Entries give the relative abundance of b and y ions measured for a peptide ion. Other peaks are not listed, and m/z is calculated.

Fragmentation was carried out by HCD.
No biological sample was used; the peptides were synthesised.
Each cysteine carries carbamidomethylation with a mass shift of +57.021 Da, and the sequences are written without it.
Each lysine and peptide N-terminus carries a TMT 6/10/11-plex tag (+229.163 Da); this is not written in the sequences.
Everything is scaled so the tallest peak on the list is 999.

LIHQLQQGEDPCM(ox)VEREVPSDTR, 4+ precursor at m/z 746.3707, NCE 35
175.119 60 y1
276.167 999 y2
297.202 150 b3++
343.254 100 b1
361.232 849 b4++
417.774 250 b5++
456.338 300 b2
480.249 20 y8++
481.803 200 b6++
531.245 10 y13+++
545.832 80 b7++
574.343 20 b8++
575.278 90 y5
593.397 519 b3
638.864 30 b9++
667.822 10 y11++
674.347 40 y6
696.378 90 b10++
721.456 180 b4
770.379 10 b17+++
796.364 380 y13++
797.362 70 y20+++
803.389 20 y7
834.540 120 b5
853.877 30 y14++
918.399 30 y15++
946.909 110 y16++
959.490 10 y8
962.598 50 b6
1010.939 50 y17++
1074.968 30 y18++
1131.510 20 y19++
1391.748 20 b10

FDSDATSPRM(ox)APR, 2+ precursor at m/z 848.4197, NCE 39
175.119 190 y1
272.172 190 y2
343.209 220 y3
377.239 190 b1
490.244 40 y4
492.266 719 b2
501.761 160 y9++
579.298 90 b3
602.791 180 y11++
603.801 130 b9++
694.325 999 b4
743.398 30 y6
765.362 130 b5
866.409 120 b6
953.441 170 b7
1002.515 60 y9
1206.595 40 b9

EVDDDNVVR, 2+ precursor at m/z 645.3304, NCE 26
175.119 411 y1
359.213 166 b1
373.256 44 y3
458.281 67 b2
487.299 999 y4
573.308 500 b3
602.326 555 y5
688.335 544 b4
717.353 344 y6
803.362 666 b5
832.380 44 y7
917.405 122 b6
931.448 111 y8
1016.473 166 b7
1115.542 178 b8

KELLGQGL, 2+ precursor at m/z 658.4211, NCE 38
132.102 174 y1
189.123 174 y2
317.182 63 y3
374.203 32 y4
471.823 999 b4++
487.287 32 y5
500.334 714 b5++
564.363 935 b6++
587.428 111 b1
592.874 444 b7++
716.471 159 b2
829.555 159 b3
942.639 127 b4
999.660 111 b5
1127.719 16 b6

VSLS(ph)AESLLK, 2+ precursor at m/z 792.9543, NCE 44
329.239 869 b1
376.276 999 y1
416.271 769 b2
489.360 450 y2
529.355 170 b3
602.444 170 y3
689.476 240 y4
818.518 80 y5
889.556 60 y6

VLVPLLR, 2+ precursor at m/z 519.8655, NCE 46
175.119 809 y1
288.203 90 y2
329.239 450 b1
401.287 20 y3
442.323 799 b2
498.340 280 y4
541.391 999 b3
597.408 70 y5
638.444 40 b4
710.492 130 y6
751.528 80 b5

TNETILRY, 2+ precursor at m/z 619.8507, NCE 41
182.081 40 y1
331.218 120 b1
338.182 110 y2
445.261 200 b2
451.266 60 y3
529.314 110 b7++
564.350 60 y4
574.303 579 b3
665.398 190 y5
675.351 999 b4
788.435 519 b5
794.441 50 y6
901.519 210 b6
908.484 100 y7

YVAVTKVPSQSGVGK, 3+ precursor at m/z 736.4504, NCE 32
376.276 130 y1
393.234 180 b1
433.297 110 y2
492.302 140 b2
494.785 70 y8++
560.860 290 b6++
563.339 110 b3
589.387 70 y4
610.394 999 b7++
662.407 130 b4
676.419 120 y5
702.437 130 b9++
722.948 70 y10++
763.455 50 b5
766.466 90 b10++
773.472 190 y11++
804.478 50 y6
809.982 70 b11++
823.006 110 y12++
858.525 190 y13++
888.027 110 b13++
891.510 90 y7
908.059 230 y14++
916.538 50 b14++
988.562 779 y8
1087.631 100 y9
1219.781 70 b7

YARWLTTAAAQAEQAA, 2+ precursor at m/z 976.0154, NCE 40
161.092 70 y2
289.151 40 y3
393.234 140 b1
464.271 110 b2
596.837 599 b8++
620.372 140 b3
632.356 999 b9++
667.875 679 b10++
731.904 729 b11++
767.422 190 b12++
806.451 40 b4
831.944 120 b13++
895.973 30 b14++
919.535 50 b5
1020.583 30 b6
1121.630 50 b7
1192.668 80 b8
1263.705 140 b9
1334.742 180 b10
1462.800 50 b11
1662.880 30 b13

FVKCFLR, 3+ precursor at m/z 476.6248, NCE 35
175.119 999 y1
288.203 50 y2
377.239 200 b1
417.286 589 b3++
435.271 50 y3
497.301 809 b4++
526.318 200 y6++
570.836 809 b5++
595.302 80 y4
627.378 440 b6++
952.560 20 y5
1051.628 20 y6

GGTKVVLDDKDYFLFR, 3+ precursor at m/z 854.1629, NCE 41
175.119 849 y1
287.192 120 b1
322.187 180 y2
344.213 90 b2
401.763 140 b4++
435.271 110 y3
445.261 100 b3
451.297 190 b5++
500.831 170 b6++
557.373 50 b7++
582.340 100 y4
609.348 260 y7++
614.887 160 b8++
666.861 190 y8++
672.400 160 b9++
724.375 20 y9++
745.403 999 y5
802.519 150 b4
860.430 50 y6
901.587 120 b5
908.543 160 b11++
990.074 10 b12++
1000.656 80 b6
1058.614 20 y13++
1063.609 60 b13++
1113.740 30 b7
1193.685 70 b15++
1217.688 150 y7
1228.767 90 b8
1332.715 80 y8
1343.793 60 b9
1560.826 10 y10

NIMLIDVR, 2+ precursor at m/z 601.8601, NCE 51
175.119 649 y1
274.187 999 y2
344.213 629 b1
389.214 20 y3
457.297 470 b2
588.338 340 b3
701.422 70 b4